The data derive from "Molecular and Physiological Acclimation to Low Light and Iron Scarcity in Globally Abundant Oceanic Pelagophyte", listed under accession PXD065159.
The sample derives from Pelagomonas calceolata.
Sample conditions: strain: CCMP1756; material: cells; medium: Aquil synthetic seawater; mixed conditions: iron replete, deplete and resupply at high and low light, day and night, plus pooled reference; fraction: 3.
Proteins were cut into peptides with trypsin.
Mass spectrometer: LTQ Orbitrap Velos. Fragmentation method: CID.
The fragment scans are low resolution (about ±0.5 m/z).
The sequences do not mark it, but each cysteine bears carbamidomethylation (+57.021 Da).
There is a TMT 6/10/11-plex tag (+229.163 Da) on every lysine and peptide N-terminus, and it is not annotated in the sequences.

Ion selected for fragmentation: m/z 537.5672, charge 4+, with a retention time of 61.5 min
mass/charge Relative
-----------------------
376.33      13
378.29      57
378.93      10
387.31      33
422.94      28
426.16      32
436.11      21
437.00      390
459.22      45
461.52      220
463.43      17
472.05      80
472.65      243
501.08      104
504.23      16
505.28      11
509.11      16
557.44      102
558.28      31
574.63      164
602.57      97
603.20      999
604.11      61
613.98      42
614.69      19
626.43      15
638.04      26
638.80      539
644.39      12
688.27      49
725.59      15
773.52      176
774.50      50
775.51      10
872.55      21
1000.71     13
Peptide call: EVVSEVAGLLPYEKR 99%
PTMs: only the fixed ones | Chemical formula: C92[13C]8H165N21[15N]2O28 | Explained intensity: 84% | Bonds covered: 5 of 14 | Organism: Pelagomonas calceolata | Measured neutral mass: 2146.240 Da
Fragment ions: 461.52 y5^2+, 574.63 y7^2+, 603.20 y8^2+, 638.80 y9^2+, 426.16 y9^3+, 688.27 y10^2+, 459.22 y10^3+, 773.52 b5, 872.55 b6, 437.00 b6^2+, 472.65 b7^2+, 1000.71 b8, 501.08 b8^2+, 613.98 b10^2+, 557.44 b3 or b9^2+, 774.50 b5 13C